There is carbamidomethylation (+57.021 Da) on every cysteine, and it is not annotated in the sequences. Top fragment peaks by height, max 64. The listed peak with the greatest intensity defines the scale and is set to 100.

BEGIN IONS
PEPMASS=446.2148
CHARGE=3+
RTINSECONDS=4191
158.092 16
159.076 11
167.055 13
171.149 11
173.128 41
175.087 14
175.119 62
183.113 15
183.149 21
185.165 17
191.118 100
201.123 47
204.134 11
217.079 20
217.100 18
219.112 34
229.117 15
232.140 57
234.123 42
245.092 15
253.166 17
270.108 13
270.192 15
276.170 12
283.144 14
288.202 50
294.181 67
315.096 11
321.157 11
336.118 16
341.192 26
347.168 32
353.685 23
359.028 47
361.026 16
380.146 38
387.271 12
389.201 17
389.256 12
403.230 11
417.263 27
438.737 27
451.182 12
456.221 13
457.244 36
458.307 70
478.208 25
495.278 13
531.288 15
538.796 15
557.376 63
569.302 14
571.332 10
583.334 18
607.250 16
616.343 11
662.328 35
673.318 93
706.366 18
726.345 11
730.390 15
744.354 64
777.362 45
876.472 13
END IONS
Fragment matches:
  158.092 y1-NH3
  175.119 y1
  232.140 y2
  253.166 b2-NH3
  270.192 b2
  347.168 y3
  417.263 b3
  478.208 y4
  583.334 b5-H2O
  607.250 y5
  730.390 b6
Peptide: IRFPSEEMDGR [99%]
Mods: none
Mass error: -1.2 ppm
Matched intensity: 17%
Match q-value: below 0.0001
Neutral mass: 1335.623 Da
Further peaks fit a co-eluting peptide: NFSIVAHIDHGK/3 at m/z 446.57, with y2 204.134, y3 341.192, y4 456.221, y5 569.302, y6 706.366, y8 876.472

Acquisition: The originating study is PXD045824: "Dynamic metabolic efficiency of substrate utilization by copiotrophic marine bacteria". Species listed for the study: Alteromonas macleodii and Ruegeria pomeroyi DSS-3. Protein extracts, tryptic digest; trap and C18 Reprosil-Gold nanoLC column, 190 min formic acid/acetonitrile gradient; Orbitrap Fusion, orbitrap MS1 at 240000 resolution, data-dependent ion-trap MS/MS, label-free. Sample conditions: strain: DSS-3; material: cells; medium: acetate. Digestion was done with trypsin. What were the spectra measured on? Orbitrap Fusion.